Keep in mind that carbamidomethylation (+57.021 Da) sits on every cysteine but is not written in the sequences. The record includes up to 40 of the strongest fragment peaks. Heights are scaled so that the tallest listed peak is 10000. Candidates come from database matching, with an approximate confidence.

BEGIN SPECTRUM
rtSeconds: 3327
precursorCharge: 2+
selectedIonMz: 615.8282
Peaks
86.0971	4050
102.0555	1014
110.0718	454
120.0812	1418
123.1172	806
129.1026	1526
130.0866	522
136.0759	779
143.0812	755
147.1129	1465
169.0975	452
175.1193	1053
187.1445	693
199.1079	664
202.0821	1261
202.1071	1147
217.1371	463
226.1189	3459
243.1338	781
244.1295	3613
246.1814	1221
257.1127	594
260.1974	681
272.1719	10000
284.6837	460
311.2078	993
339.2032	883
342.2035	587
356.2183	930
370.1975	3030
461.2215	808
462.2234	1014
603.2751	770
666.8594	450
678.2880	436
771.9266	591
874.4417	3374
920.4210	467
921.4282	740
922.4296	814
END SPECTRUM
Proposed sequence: AATLPATAFDPR - very likely, 90%
PTMs: none | Elemental formula: C55H87N15O17 | Monoisotopic mass: 1229.6404 Da | Precursor error: +1.1 ppm | Matched intensity: 54% | Backbone bonds with an ion: 5 of 11 | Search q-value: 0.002 | Taxon: Ectocarpus siliculosus | Neutral mass: 1229.642 Da
Explained peaks: 86.0971 imm(L/I) | 120.0812 imm(F) | 143.0812 b2 | 169.0975 int PA | 175.1193 y1 | 226.1189 b3-H2O | 244.1295 b3 | 272.1719 y2 | 339.2032 b4-H2O | 603.2751 int PATAFD | 874.4417 y8

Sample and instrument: The biological material was derived from Ectocarpus siliculosus. Recorded for this sample: strain: Ec32; material: histones from isolated nuclei; extract: acid-extracted histones, SDS-PAGE gel band, protease digest. The protease here was trypsin. Setup: Q Exactive HF-X, HCD.